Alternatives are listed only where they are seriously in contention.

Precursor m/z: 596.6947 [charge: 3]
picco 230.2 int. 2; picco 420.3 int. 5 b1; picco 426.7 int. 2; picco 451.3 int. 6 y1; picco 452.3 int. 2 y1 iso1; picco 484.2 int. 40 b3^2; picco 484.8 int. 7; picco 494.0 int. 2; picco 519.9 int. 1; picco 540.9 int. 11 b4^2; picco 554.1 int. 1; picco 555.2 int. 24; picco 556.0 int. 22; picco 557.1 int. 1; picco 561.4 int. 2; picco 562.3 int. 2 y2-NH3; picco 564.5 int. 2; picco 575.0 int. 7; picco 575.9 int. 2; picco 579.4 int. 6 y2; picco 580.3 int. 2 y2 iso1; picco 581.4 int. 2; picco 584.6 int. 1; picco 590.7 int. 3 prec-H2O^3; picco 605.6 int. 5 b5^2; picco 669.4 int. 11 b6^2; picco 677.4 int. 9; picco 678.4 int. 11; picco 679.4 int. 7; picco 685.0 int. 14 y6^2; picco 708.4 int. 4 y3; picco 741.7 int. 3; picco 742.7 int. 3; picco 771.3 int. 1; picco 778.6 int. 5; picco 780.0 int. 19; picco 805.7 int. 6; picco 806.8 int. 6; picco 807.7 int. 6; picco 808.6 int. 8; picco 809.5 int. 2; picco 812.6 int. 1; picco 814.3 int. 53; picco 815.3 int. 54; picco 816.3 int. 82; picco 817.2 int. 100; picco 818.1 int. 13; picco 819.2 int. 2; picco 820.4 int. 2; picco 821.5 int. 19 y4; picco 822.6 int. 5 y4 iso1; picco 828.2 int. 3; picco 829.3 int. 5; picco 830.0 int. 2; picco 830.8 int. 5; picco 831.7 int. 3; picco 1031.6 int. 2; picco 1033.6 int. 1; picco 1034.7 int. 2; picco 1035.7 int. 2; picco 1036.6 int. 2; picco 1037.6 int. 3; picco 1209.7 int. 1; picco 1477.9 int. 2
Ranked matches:
1. (+304.21)-DK(+304.21)DLEQK(+304.21) | 99%
Modified residues: a TMTpro tag on the N-terminus, a TMTpro tag on K2 and a TMTpro tag on K7 | Chemical formula: C60[13C]21H137N13[15N]6O24 | Monoisotopic mass: 1787.0610 Da | Mass error: +0.7 ppm | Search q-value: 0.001 | From protein: Microtubule-associated protein 1A (MAP1A, P78559) | Protein positions: 1475-1481 | Observed mass: 1787.062 Da | Order not fixed by the main ion series: K2-D3

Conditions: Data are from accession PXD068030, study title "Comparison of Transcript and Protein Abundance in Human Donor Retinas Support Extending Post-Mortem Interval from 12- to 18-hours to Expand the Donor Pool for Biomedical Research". The origin of the sample is Homo sapiens. Sample conditions: material: retina (macular punch inferior to fovea); mixed in multiplex: post-mortem interval 12 h and 18 h, 7 donors; fraction: high pH fraction 25% acetonitrile. Digestion of the proteins employed trypsin. Which instrument and fragmentation? Orbitrap Eclipse and CID. Fragment masses are of low resolution, good to about 0.5 m/z.